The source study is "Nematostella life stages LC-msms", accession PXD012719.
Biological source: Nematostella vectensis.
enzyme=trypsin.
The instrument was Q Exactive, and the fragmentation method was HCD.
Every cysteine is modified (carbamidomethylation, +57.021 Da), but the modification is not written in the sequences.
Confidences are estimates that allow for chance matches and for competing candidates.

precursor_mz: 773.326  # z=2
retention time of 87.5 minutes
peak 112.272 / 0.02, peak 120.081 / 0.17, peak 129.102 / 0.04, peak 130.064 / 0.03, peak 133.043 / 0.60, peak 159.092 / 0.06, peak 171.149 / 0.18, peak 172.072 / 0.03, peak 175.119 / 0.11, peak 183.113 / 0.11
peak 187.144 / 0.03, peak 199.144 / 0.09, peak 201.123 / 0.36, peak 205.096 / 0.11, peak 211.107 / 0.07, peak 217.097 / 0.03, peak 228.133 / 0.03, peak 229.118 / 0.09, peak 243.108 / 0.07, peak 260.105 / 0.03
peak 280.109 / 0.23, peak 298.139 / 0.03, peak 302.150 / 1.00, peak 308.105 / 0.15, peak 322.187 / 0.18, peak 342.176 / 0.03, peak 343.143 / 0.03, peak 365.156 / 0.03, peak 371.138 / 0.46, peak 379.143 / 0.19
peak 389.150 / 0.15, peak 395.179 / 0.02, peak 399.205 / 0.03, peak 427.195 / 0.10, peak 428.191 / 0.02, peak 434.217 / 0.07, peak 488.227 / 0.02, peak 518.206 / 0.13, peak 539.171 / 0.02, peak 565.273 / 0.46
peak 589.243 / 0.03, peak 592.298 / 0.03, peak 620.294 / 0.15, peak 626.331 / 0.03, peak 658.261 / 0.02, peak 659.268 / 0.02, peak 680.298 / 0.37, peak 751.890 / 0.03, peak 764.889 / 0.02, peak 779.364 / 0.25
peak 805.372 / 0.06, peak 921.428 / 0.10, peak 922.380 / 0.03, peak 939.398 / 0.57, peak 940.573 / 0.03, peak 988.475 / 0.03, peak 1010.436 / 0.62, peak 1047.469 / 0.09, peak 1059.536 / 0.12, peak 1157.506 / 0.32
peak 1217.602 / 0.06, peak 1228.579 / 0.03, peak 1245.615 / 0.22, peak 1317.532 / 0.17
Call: EVCFACVDGGEFR
Confidence in the match: almost certain
Formula: C65H96N18O22S2
Monoisotopic mass: 1544.6388 Da
Protein match: Clathrin heavy chain (NEMVEDRAFT_v1g163153, A7RVC0)
Taxon: Nematostella vectensis
Observed mass: 1544.637 Da
Identified fragments: imm. F 120.081 | imm. C(cam) 133.043 | y1 175.119 | a2 201.123 | b2-18 211.107 | b2 229.118 | internal-VC 260.105 | internal-CF-28 280.109 | internal-CF 308.105 | y2 322.187 | b3-18 371.138 | internal-CFA 379.143 | b3 389.150 | b4-18 518.206 | internal-CFAC 539.171 | y5 565.273 | b5-18 589.243 | y11^2 659.268 | y6 680.298 | y7 779.364 | y8-17 922.380 | y8 939.398 | y9 1010.436 | y10 1157.506 | y11 1317.532